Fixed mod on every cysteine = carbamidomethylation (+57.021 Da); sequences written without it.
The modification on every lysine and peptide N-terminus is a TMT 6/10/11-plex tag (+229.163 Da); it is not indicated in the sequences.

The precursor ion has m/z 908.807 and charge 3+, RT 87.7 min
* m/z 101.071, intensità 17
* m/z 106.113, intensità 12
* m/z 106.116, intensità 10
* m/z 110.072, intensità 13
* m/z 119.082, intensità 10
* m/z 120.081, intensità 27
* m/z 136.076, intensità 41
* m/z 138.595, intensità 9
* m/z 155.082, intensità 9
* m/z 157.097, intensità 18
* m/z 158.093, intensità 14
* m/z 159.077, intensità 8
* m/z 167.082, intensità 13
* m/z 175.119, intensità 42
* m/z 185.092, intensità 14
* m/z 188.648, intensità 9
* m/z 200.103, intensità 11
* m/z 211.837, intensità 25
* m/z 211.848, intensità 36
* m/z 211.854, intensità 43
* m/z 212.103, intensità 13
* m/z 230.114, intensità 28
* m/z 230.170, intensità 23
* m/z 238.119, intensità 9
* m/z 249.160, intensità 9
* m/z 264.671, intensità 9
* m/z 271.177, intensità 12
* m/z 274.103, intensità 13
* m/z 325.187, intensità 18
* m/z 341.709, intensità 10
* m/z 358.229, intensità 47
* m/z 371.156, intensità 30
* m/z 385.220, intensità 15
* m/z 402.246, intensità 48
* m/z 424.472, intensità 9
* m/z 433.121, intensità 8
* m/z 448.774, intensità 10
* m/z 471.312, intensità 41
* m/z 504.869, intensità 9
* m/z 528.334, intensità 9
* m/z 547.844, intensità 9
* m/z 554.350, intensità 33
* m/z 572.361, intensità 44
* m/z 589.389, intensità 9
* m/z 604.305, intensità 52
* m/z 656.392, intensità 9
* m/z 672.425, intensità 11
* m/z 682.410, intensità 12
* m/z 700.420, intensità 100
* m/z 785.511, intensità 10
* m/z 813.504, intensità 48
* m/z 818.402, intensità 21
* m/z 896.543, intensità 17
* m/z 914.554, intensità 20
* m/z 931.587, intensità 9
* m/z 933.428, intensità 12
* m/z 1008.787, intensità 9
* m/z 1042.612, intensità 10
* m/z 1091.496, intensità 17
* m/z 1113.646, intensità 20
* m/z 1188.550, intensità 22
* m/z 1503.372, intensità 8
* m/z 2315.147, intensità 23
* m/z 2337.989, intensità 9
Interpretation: QLTQLTQALYFPSADVDSDNLR - 99%
PTMs: only the fixed ones | Chemical formula: C117[13C]4H191N30[15N]O40 | Calculated monoisotopic mass: 2723.3969 Da | Protein's organism: Drosophila melanogaster | Precursor neutral mass: 2723.399 Da
Fragment matches: {"700.420": "b4", "604.305": "y5", "813.504": "b5", "402.246": "y3", "358.229": "b1", "572.361": "b3", "175.119": "y1", "471.312": "b2", "136.076": "immonium Y", "554.350": "b3-H2O", "371.156": "internal-PSAD", "230.114": "internal-TQ", "120.081": "immonium F", "230.170": "whole tag", "1188.550": "y11", "818.402": "y7", "914.554": "b6", "1113.646": "b8", "157.097": "internal-PS-CO", "101.071": "immonium Q", "896.543": "b6-H2O", "1091.496": "y10", "385.220": "y3-NH3", "158.093": "y1-NH3", "185.092": "internal-PS", "167.082": "internal-PS-H2O", "274.103": "internal-SAD", "212.103": "internal-TQ-H2O", "933.428": "y8", "682.410": "b4-H2O", "271.177": "y2-NH3", "200.103": "internal-QA", "672.425": "a4", "1042.612": "b7", "785.511": "a5", "159.077": "internal-SA"}

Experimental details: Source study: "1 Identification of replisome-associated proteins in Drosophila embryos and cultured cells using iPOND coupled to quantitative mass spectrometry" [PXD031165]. Sample origin: Drosophila melanogaster. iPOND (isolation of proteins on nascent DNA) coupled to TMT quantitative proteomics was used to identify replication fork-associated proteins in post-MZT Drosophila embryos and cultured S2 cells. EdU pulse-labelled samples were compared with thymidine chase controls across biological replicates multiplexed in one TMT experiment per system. Enzymatic digestion was performed using trypsin. The technique used to fragment the peptides was HCD.